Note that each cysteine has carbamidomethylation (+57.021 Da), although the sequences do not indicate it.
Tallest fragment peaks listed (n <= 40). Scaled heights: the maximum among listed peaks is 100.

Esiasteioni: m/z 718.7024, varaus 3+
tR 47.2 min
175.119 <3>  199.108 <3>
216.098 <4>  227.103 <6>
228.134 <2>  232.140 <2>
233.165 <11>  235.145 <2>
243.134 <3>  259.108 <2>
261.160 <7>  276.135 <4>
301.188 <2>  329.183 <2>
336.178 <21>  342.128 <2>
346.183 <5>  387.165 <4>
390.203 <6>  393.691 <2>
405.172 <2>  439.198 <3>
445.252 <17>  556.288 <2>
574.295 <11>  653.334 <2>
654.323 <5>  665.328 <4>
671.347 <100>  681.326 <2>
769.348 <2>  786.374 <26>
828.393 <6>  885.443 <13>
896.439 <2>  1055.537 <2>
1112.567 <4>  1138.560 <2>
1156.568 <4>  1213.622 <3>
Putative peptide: FLEFQYLTGGLVDPEVNGR
Match confidence: 99%
Modifications: none
Calculated mass: 2153.0793 Da
Intensity explained: 94%
Bonds covered: 15 of 18
Annotated peaks:
ion	m/z
y1	175.119
y2	232.140
y3	346.183
y4	445.252
y5	574.295
y6	671.347
y6^2	336.178
y7	786.374
y7^2	393.691
y8	885.443
y11	1112.567
y12	1213.622
b2	261.160
b3	390.203
b5	665.328
b6	828.393
b10	1156.568
y5-18	556.288
y6-18	653.334
y6-17	654.323
y7-17	769.348
b10-18	1138.560
a2	233.165
int. PE-28	199.108
int. TGG	216.098
int. PE	227.103
int. GGL	228.134
int. LE	243.134
int. FQ	276.135
int. LTGG	329.183
int. DPE	342.128
int. FQY	439.198

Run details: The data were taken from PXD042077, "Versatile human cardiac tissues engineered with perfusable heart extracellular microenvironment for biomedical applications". The biological material was derived from Sus scrofa domesticus. Porcine hearts decellularized and processed to ECM hydrogel; bottom-up proteomics digestion; LC-MS/MS on Q Exactive HF. Experimental condition: material: decellularized heart extracellular matrix hydrogel. The proteins underwent trypsin digestion. Run on Q Exactive HF, fragmented with HCD.